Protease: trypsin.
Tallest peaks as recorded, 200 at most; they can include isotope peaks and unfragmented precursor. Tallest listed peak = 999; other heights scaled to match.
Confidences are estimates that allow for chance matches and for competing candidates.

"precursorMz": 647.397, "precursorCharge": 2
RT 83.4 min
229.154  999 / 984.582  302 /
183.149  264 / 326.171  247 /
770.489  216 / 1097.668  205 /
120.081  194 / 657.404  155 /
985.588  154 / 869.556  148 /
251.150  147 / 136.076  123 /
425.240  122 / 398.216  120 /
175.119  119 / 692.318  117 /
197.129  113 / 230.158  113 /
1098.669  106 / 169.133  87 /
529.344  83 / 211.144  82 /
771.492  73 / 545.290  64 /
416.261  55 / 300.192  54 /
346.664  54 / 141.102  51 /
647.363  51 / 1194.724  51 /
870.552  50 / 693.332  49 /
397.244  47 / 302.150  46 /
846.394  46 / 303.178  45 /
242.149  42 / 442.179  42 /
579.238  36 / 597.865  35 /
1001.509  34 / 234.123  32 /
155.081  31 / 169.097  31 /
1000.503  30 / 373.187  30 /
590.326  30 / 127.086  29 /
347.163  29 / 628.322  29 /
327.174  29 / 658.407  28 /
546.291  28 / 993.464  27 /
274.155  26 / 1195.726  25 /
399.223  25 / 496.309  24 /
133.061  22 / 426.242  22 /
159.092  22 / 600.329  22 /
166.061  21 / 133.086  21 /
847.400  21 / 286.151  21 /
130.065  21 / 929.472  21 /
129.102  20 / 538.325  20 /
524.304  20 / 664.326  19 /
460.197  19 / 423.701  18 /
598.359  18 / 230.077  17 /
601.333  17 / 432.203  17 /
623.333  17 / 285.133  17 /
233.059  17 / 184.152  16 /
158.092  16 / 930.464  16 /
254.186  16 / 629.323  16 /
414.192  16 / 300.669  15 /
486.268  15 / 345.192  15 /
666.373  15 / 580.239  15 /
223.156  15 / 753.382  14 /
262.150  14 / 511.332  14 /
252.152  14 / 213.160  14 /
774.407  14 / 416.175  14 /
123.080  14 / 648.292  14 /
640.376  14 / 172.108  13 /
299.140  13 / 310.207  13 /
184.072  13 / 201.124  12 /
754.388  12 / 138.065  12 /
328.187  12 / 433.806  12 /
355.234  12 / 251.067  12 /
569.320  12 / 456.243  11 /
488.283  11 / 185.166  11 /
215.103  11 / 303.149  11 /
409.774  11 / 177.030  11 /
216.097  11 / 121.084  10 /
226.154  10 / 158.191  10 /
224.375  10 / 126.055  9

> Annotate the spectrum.
175.119  y1 +R
303.178  y2 +Q
416.261  y3 +L
529.344  y4 +I
657.404  y5 +Q
770.489  y6 +L
869.556  y7 +V
984.582  y8 +D
1097.668  y9 +L
1194.724  y10 +P
597.865  y10²⁺
197.129  b2 +VP
425.240  b4 +LD
524.304  b5 +V
158.092  y1-NH3
286.151  y2-NH3
511.332  y4-H2O
640.376  y5-NH3
169.133  a2
397.244  a4
496.309  a5
326.171  internal PLD
328.187  internal LDV
355.234  internal LQI
456.243  internal DVLQ
538.325  internal PLDVL
327.174  internal PLD+i
426.242  b4+i
658.407  y5+i
771.492  y6+i
870.552  y7+i
985.588  y8+i
1098.669  y9+i
1195.726  y10+i

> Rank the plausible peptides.
VPLDVLQILQR (confident)

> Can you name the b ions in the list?
b2, b4 and b5.

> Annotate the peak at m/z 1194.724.
The ion y10 accounts for m/z 1194.724: the last 10 residues (PLDVLQILQR), charge 1+.

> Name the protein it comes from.
DNA polymerase (PTSG_06200, F2UC83, Salpingoeca rosetta), residues 486 to 496.

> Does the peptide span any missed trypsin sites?
No, none.